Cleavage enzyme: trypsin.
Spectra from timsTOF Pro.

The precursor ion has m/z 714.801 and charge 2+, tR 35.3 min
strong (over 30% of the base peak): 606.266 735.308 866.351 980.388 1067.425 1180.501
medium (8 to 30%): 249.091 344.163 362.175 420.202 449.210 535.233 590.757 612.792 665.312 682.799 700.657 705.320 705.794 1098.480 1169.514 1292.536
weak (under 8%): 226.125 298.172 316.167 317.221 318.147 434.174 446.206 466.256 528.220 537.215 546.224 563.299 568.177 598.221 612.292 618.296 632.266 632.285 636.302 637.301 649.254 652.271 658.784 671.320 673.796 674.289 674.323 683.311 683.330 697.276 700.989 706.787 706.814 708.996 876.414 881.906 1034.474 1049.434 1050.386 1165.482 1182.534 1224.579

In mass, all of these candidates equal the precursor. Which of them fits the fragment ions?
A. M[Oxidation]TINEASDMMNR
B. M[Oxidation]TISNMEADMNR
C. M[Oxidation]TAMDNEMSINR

B, peptide M[Oxidation]TISNMEADMNR.

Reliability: 99%
Peak assignments: 1067.425: y9, 735.308: y6, 866.351: y7, 1180.501: y10, 606.266: y5, 980.388: y8, 535.233: y4, 420.202: y3, 362.175: b3, 344.163: b3-H2O, 449.210: b4, 705.794: parent-H2O++, 249.091: b2, 590.757: y10++, 682.799: parent-CH4SO++, 1050.386: y9-NH3, 446.206: internal ISNM, 632.285: y11-H2O++, 546.224: b5-NH3